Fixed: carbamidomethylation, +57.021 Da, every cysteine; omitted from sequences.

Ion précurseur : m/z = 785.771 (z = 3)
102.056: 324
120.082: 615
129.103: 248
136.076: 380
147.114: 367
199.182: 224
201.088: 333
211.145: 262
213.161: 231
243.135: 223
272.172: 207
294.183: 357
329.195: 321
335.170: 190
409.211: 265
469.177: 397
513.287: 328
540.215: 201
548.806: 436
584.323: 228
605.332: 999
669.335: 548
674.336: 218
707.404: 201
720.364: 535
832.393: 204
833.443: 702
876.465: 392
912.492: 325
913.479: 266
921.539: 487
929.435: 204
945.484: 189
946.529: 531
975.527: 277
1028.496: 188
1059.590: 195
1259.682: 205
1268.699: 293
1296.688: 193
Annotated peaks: 147.11 y1 +K; 294.18 y2 +F; 409.21 y3 +D; 605.33 y5 +PV; 720.36 y6 +D; 833.44 y7 +L; 946.53 y8 +L; 912.49 b9; 1296.69 b13; 129.10 y1-H2O; 1268.70 a13; 102.06 imm. E; 120.08 imm. F
Suggested sequence: QLGLDTLGNIAAELLLDPVDFK (prob. 0.90)
PTMs: none | Elemental formula: C107H175N25O34 | Bonds covered: 9 of 21 | Observed mass: 2354.291 Da | Order not fixed by the main ion series: Q1-N9, I10-E13, P18-V19

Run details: Organism of origin: Homo sapiens. The sample: material: cell line; clinical group: cervical cancer; strain: ME180. The digestion used trypsin. Note that fragmentation was by HCD.